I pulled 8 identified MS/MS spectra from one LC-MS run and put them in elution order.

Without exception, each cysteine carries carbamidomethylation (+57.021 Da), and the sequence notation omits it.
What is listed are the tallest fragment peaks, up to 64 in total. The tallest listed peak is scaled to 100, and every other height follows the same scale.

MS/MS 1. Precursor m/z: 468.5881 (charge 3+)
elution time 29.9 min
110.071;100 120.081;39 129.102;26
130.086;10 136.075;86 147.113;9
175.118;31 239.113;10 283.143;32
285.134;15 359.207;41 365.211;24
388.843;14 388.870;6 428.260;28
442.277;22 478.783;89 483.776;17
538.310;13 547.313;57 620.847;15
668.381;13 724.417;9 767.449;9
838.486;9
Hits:
1) YFHTAVSRPGLR, probability 99%
Precursor mass error: -3.2 ppm; Intensity explained: 82%; Backbone bonds with an ion: 6 of 11; Residues whose order the peaks leave open: A5-R8, P9-L11
Identified fragments:
y1	175.118
y4	442.277
y8^2+	428.260
y9^2+	478.783
y10^2+	547.313
y10^3+	365.211
y11^2+	620.847
y6-17	668.381
y7-17	767.449
y8-17	838.486
y10-18^2+	538.310
a2	283.143
internal-HT	239.113
internal-FH	285.134
imm H	110.071
imm F	120.081
imm Y	136.075

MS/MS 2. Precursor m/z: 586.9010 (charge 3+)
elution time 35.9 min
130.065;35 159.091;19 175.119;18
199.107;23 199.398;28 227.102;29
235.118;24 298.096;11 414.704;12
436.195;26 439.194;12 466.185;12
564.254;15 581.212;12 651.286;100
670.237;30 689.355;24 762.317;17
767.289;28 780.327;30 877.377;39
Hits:
1) DPHCAWDPESQTCR, probability 99%
Precursor mass error: -4.2 ppm; Intensity explained: 76%; Backbone bonds with an ion: 8 of 13; Residues whose order the peaks leave open: D1-A5, T12-C13
Identified fragments:
y1	175.119
y3	436.195
y4	564.254
y5	651.286
y6	780.327
y7	877.377
y7^2+	439.194
b5	581.212
b6	767.289
y6-18	762.317
internal-PE-28	199.107
internal-PE	227.102
internal-PH	235.118
internal-HC	298.096
internal-PHCA	466.185
imm W	159.091

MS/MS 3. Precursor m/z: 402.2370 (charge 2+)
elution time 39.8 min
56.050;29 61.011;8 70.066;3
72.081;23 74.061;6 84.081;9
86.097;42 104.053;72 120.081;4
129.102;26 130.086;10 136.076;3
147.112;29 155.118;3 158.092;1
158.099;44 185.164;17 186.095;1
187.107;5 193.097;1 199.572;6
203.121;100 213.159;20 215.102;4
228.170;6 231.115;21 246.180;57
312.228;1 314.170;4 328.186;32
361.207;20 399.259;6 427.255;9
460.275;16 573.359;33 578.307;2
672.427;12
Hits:
1) MVIVDVK, probability 99%
Precursor mass error: -3.5 ppm; Intensity explained: 83%; Backbone bonds with an ion: 6 of 6; Residues whose order the peaks leave open: none
Identified fragments:
y1	147.112
y2	246.180
y3	361.207
y4	460.275
y5	573.359
y6	672.427
b2	231.115
y1-18	129.102
y1-17	130.086
y2-18	228.170
a2	203.121
internal-VI-28	185.164
internal-VD-28	187.107
internal-VI	213.159
internal-VD	215.102
internal-VIV	312.228
internal-VDV	314.170
internal-IVD	328.186
internal-VIVD	427.255
imm V	72.081
imm K-17	84.081
imm L/I	86.097
imm M	104.053

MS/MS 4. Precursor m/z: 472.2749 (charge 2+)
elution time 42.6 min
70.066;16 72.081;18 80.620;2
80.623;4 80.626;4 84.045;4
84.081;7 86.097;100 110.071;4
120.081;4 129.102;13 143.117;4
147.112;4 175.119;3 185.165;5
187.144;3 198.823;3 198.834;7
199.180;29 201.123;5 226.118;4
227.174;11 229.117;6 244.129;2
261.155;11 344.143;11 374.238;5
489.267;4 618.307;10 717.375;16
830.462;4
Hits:
1) LLVEDLNK, probability 99%
Precursor mass error: -3.5 ppm; Intensity explained: 80%; Backbone bonds with an ion: 7 of 7; Residues whose order the peaks leave open: none
Identified fragments:
y1	147.112
y2	261.155
y3	374.238
y4	489.267
y5	618.307
y6	717.375
y7	830.462
b2	227.174
y1-18	129.102
y2-17	244.129
a2	199.180
internal-VE-28	201.123
internal-VE	229.117
internal-VED	344.143
imm V	72.081
imm E-18	84.045
imm K-17	84.081
imm L/I	86.097

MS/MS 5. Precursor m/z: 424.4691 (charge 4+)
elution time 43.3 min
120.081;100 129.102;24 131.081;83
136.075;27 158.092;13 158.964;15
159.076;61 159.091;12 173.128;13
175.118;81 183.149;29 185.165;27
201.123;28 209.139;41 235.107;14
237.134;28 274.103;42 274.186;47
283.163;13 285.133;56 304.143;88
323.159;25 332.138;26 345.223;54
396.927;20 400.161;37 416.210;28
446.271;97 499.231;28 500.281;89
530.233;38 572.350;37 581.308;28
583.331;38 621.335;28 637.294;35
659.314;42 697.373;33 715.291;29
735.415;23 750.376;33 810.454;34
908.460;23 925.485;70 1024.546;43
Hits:
1) ISADFHVDLNHTAVR, probability 99%
Precursor mass error: -3.7 ppm; Intensity explained: 61%; Backbone bonds with an ion: 11 of 14; Residues whose order the peaks leave open: I1-S2, A3-F5
Identified fragments:
y1	175.118
y2	274.186
y3	345.223
y4	446.271
y5	583.331
y6	697.373
y7	810.454
y8	925.485
y9	1024.546
y10^2+	581.308
b2	201.123
y1-17	158.092
y5-18^2+	283.163
y8-17	908.460
a2	173.128
internal-SA-28	131.081
internal-SA	159.076
internal-HV-28	209.139
internal-HV	237.134
internal-SAD	274.103
internal-FH	285.133
internal-DFH	400.161
internal-DFHV	499.231
imm F	120.081

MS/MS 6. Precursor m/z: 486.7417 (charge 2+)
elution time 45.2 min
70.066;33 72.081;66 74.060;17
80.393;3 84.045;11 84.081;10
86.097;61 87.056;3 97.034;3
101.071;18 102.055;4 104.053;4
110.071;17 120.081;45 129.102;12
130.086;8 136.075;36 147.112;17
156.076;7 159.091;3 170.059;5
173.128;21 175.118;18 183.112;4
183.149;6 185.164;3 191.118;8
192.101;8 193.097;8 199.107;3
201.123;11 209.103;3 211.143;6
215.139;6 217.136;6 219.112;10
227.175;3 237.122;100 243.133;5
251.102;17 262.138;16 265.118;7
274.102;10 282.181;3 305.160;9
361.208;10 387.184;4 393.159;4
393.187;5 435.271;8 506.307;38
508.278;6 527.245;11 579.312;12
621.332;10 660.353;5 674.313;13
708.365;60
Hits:
1) TYSDALFR, probability 99%
Precursor mass error: -2.5 ppm; Intensity explained: 51%; Backbone bonds with an ion: 5 of 7; Residues whose order the peaks leave open: T1-Y2, L6-F7
Identified fragments:
y1	175.118
y3	435.271
y4	506.307
y5	621.332
y6	708.365
b2	265.118
y2-17	305.160
a1	74.060
a2	237.122
internal-YS	251.102
internal-SDA	274.102
internal-SDAL	387.184
imm L/I	86.097
imm F	120.081
imm Y	136.075

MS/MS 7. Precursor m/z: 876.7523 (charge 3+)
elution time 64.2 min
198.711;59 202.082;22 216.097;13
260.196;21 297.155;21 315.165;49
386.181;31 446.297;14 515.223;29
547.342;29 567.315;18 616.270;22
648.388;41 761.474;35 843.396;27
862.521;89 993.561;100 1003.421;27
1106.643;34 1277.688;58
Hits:
1) TFHETLNCCGSNTLMTLTTSVLK, probability 99%
Precursor mass error: -1.6 ppm; Intensity explained: 72%; Backbone bonds with an ion: 13 of 22; Residues whose order the peaks leave open: T1-H3, L6-N7, C9-T13, S20-V21, L22-K23
Identified fragments:
y2	260.196
y4	446.297
y5	547.342
y6	648.388
y7	761.474
y8	862.521
y9	993.561
y10	1106.643
b3	386.181
b4	515.223
b5	616.270
b7	843.396
b8	1003.421
internal-SN	202.082
internal-NT	216.097

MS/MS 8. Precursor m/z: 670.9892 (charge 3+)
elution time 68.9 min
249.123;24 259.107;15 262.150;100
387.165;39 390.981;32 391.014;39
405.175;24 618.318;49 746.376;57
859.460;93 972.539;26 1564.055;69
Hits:
1) EFQEFCPTILQQLDSR, probability 90%
Precursor mass error: -2.9 ppm; Intensity explained: 75%; Backbone bonds with an ion: 6 of 15; Residues whose order the peaks leave open: E1-Q3, E4-T8, Q12-D14, S15-R16
Identified fragments:
y2	262.150
y5	618.318
y6	746.376
y7	859.460
y8	972.539
b3	405.175
b2-18	259.107
b3-18	387.165
a2	249.123

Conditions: The sample comes from Bos taurus. Cells incubated 12 h in RPMI with 20% EV-depleted FCS; EV isolated from supernatant by ultracentrifugation, trypsin-digested; nanoLC-MS/MS on Q Exactive HF with Ultimate 3000; label-free quantification in Progenesis QI, Mascot search. Sample details: strain: TBL20 (BL20 infected with Theileria annulata Hissar); material: extracellular vesicles from culture supernatant; treatment: Theileria annulata infection; time: 12 hours conditioning; medium: RPMI with 20% EV-depleted fetal calf serum; extract: ultracentrifugation EV pellet, tryptic digest. Protease for the digest: trypsin.